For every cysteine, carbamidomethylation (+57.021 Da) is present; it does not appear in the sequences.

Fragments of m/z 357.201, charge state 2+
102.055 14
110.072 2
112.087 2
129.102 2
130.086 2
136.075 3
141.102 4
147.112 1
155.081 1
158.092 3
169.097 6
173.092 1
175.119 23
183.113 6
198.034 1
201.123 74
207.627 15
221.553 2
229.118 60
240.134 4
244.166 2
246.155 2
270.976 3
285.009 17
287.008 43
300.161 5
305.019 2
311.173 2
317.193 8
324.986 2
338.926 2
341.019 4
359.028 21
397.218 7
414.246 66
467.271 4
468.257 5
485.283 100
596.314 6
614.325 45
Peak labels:
175.12 → y1
246.16 → y2
317.19 → y3
414.25 → y4
207.63 → y4++
485.28 → y5
614.33 → y6
229.12 → b2
158.09 → y1-NH3
397.22 → y4-NH3
468.26 → y5-NH3
596.31 → y6-H2O
201.12 → a2
141.10 → int AP-CO
169.10 → int AP
240.13 → int APA
311.17 → int APAA
102.06 → Imm-E
112.09 → Imm-R-NH3
Peptide call: VEAPAAR 99%
PTMs: none; Calculated mass: 712.3868 Da; Explained intensity: 78%; Bond coverage: 6 of 6; Observed mass: 712.387 Da; Order taken from the database: none

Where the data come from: Digest: trypsin. The instrument was Orbitrap Fusion. Fragment peaks have been charge-reduced to 1+ wherever their charge could be determined.